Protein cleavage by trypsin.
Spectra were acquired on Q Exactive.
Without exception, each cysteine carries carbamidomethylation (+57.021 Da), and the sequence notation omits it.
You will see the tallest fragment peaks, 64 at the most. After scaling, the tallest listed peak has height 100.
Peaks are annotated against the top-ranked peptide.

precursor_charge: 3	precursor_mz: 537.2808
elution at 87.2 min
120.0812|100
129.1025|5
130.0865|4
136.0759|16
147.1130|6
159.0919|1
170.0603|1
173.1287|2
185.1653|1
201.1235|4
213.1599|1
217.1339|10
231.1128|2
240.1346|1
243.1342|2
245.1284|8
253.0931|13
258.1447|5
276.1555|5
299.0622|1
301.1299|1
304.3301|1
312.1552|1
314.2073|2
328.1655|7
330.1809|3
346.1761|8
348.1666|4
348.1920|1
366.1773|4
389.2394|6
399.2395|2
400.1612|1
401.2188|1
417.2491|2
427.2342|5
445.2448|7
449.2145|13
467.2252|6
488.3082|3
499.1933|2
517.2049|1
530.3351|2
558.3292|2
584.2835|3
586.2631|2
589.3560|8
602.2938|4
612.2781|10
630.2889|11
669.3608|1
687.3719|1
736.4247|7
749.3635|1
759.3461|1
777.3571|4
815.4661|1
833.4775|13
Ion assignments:
mz,ion
147.1130,y1
276.1555,y2
389.2394,y3
488.3082,y4
589.3560,y5
736.4247,y6
833.4775,y7
253.0931,b2
366.1773,b3
467.2252,b4
630.2889,b5
777.3571,b6
129.1025,y1-H2O
130.0865,y1-NH3
258.1447,y2-H2O
815.4661,y7-H2O
348.1666,b3-H2O
449.2145,b4-H2O
612.2781,b5-H2O
759.3461,b6-H2O
602.2938,b10-H2O++
749.3635,a6
173.1287,int TV-CO
185.1653,int VI-CO
201.1235,int TV
213.1599,int VI
217.1339,int FP-CO
243.1342,int IE
245.1284,int FP
314.2073,int TVI
328.1655,int PFT-H2O
330.1809,int FTV-H2O
346.1761,int PFT
348.1920,int FTV
445.2448,int PFTV
558.3292,int PFTVI
687.3719,int PFTVIE
120.0812,immonium F
136.0759,immonium Y
Candidate: HDLTYFPFTVIEK
ID confidence: secure, 99%
Not ruled out: nothing close
Modifications: none | Mass error: +1.1 ppm | Intensity explained: 91% | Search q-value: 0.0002 | Measured neutral mass: 1608.821 Da